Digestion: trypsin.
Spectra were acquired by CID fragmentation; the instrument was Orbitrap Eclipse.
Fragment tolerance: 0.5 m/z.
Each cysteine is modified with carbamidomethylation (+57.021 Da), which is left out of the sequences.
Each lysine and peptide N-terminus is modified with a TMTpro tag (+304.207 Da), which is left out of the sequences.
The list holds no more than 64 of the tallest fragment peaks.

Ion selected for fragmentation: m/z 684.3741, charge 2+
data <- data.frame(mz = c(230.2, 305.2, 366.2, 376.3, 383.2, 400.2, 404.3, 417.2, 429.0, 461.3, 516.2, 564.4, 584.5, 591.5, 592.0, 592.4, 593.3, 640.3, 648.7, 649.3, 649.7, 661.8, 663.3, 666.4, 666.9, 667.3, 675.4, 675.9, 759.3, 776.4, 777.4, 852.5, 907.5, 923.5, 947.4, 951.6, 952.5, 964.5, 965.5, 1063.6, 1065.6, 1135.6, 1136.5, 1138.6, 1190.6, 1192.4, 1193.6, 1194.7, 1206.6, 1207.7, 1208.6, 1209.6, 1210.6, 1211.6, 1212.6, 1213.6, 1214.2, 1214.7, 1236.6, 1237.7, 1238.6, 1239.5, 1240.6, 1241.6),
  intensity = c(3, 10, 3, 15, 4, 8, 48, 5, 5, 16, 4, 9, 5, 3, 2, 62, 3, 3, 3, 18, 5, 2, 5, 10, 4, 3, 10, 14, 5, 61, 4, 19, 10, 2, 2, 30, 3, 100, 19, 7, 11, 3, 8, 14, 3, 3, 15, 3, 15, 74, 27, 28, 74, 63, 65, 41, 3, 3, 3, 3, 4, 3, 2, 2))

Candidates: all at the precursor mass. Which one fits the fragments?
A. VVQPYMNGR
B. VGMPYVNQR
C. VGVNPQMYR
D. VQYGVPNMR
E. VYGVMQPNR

B: VGMPYVNQR. Looking at matched b and y ions, we get 5 for A, 12 for B, 5 for C, 3 for D and 3 for E.

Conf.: very strong, 99%
Labelled peaks:
ion	m/z
y3	417.2
y4	516.2
y6	776.4
y7	907.5
y8	964.5
b1	404.3
b2	461.3
b3	592.4
b5	852.5
b6	951.6
b7	1065.6
b8	1193.6
y3-NH3	400.2
y6-NH3	759.3
y8-NH3	947.4
a1	376.3
a3	564.4
a6	923.5
prec-H2O++	675.4
b3 M+1	593.3
y6 M+1	777.4
b6 M+1	952.5
y8 M+1	965.5
b8 M+1	1194.7